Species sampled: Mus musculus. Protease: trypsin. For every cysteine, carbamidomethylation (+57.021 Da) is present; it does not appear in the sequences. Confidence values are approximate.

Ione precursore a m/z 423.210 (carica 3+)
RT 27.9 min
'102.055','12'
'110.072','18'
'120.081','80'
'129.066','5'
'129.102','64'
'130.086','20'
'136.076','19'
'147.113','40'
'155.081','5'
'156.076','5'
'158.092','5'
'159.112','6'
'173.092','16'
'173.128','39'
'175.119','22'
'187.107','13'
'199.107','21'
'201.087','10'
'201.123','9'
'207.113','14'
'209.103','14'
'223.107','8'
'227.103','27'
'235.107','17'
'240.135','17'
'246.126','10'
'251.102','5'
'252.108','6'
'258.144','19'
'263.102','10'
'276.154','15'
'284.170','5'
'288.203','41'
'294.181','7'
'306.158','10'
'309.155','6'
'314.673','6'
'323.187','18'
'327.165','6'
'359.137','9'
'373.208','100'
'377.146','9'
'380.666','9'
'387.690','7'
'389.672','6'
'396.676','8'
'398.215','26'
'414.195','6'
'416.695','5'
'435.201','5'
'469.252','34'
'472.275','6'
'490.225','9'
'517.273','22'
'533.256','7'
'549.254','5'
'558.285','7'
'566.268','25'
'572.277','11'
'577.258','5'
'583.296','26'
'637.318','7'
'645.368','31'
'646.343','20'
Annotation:
| m/z | ion |
|---|---|
| 147.11 | y1 |
| 276.15 | y2 |
| 373.21 | y3 |
| 187.11 | y3^2 |
| 472.28 | y4 |
| 258.14 | b2 |
| 173.09 | b3^2 |
| 129.10 | y1-18 |
| 130.09 | y1-17 |
| 240.14 | b2-18 |
| 327.17 | b3-18 |
| 490.23 | b4-18 |
| 577.26 | b5-18 |
| 389.67 | b7-18^2 |
| 102.06 | a1 |
| 136.08 | imm(Y) |
Sequence: EKSYSNSVPEK
Confidence: firm
PTMs: none
Elemental formula: C54H86N14O21
Calculated mass: 1266.6092 Da
Explained intensity: 34%
Backbone bonds with an ion: 6 of 10
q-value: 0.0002
From protein: Sodium-coupled monocarboxylate transporter 2 (Slc5a12, Q49B93)
Protein's organism: Mus musculus
Observed mass: 1266.608 Da
Order not shown by the fragments: E1-K2, Y4-S7